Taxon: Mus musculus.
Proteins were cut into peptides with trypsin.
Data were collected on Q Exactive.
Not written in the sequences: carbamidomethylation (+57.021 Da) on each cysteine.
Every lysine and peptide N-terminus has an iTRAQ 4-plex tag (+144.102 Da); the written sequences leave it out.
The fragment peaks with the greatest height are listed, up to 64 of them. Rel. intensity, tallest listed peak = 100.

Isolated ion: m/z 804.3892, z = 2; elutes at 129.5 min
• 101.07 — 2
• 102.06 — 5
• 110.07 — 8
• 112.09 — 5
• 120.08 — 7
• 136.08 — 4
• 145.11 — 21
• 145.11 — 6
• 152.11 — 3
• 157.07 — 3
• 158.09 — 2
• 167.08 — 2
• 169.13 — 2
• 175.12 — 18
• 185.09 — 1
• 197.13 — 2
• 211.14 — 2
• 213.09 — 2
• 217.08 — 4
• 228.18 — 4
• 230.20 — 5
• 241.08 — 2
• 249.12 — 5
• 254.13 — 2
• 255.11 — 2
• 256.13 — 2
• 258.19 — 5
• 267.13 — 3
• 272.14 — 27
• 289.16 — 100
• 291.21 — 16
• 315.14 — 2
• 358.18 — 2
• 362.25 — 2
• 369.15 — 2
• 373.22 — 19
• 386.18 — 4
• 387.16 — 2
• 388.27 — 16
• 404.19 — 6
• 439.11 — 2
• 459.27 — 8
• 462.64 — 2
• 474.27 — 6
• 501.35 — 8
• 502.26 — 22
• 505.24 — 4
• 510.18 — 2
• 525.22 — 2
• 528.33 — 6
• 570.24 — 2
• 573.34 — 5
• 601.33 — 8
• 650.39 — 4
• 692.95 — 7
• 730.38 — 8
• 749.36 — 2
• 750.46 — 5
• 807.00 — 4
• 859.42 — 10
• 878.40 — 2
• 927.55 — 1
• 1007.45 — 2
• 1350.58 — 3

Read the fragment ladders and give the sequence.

The neutral mass of the precursor (m/z 804.3892, 2+) is 1606.764 Da.

y fragments, read from the C-terminus, starting with one water and one proton (19.018):
y1 175.12: +156.10 = R
y2 289.16: +114.04 = N
y3 404.19: +115.03 = maybe D
y4 505.24: +101.05 = T
y6 749.36: +244.12 = a gap consistent with F + P, or L/I + M
y7 878.40: +129.04 = E
y8 1007.45: +129.05 = E
y(n) 1350.58: +343.13 = unidentified residues
Between the last y ion and the whole peptide (MH+): 257.19 = L/I with the terminal +144.10

b series, reading in from the N-terminus, initial value a proton (1.007):
b1 258.19: +257.18 = L/I with the terminal +144.10
b2 373.22: +115.03 = D
b3 502.26: +129.04 = E
b4 601.33: +99.07 = V
b5 730.38: +129.05 = E
b6 859.42: +129.04 = E

Together the steps give LDEVEE<gap 244.12>T<gap 115.03>NR, with each open stretch written as its mass. I and L are not distinguished.

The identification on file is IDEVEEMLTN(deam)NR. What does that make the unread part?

The gap of 244.12 is ML, calculated 244.125.
The gap of 115.03 is N(deam), calculated 115.027.
Whole peptide: calculated 1606.763 Da, measured 1606.764.

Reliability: near certain, 99%
Interpreted peaks:
289.16,y_2
272.14,y_2-NH3
502.26,b_3
145.11,intact tag
373.22,b_2
175.12,y_1
859.42,b_6
730.38,b_5
601.33,b_4
474.27,a_3
404.19,y_3
258.19,b_1
112.09,imm R-NH3
102.06,imm E
573.34,a_4
230.20,a_1
505.24,y_4
217.08,internal TN(deam)
386.18,y_3-H2O
1350.58,y_11
878.40,y_7
158.09,y_1-NH3
387.16,y_3-NH3
1007.45,y_8
749.36,y_6